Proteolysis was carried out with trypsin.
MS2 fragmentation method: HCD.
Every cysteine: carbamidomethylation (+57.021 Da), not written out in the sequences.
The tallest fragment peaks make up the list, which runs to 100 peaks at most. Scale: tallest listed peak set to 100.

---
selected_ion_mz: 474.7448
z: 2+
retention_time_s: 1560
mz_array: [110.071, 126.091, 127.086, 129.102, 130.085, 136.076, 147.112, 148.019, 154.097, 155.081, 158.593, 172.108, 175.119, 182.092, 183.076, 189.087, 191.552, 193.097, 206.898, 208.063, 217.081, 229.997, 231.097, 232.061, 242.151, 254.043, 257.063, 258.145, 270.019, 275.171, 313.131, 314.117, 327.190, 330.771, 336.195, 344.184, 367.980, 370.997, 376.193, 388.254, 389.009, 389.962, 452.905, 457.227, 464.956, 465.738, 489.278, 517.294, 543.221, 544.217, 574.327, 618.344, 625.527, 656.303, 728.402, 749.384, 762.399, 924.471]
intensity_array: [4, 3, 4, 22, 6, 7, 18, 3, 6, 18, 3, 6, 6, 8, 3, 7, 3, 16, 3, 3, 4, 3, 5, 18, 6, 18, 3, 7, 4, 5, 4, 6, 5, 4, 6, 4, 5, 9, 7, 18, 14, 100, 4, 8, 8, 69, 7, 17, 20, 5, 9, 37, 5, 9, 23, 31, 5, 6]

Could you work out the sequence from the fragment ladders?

Precursor neutral mass is 947.475 Da (m/z 474.7448, charge state 2+).

Start at 19.018 (water plus a proton) and follow the y series from the C-terminus:
y1 147.112: +128.094 = K
y2 275.171: +128.059 = Q
y3 388.254: +113.083 = L/I
y4 517.294: +129.040 = E
y5 618.344: +101.050 = T
y6 749.384: +131.040 = M
Remaining mass between the last y ion and MH+: 199.10 = perhaps A + Q (order unknown)

From these steps alone: (199.10 Da)MTELQK. L = Leu or Ile.

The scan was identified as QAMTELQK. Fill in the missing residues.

- QA: calculated 199.096, observed 199.10
The whole peptide comes to 947.475 Da, against 947.475 measured.

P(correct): 99%
Marked peaks: 147.112: y1, 275.171: y2, 388.254: y3, 517.294: y4, 618.344: y5, 749.384: y6, 129.102: y1-H2O, 130.085: y1-NH3, 258.145: y2-NH3, 182.092: b2-H2O, 183.076: b2-NH3, 313.131: b3-H2O, 314.117: b3-NH3, 543.221: b5-H2O, 656.303: b6-H2O, 172.108: a2, 465.738: precursor-H2O(2+), 231.097: internal TE, 242.151: internal LQ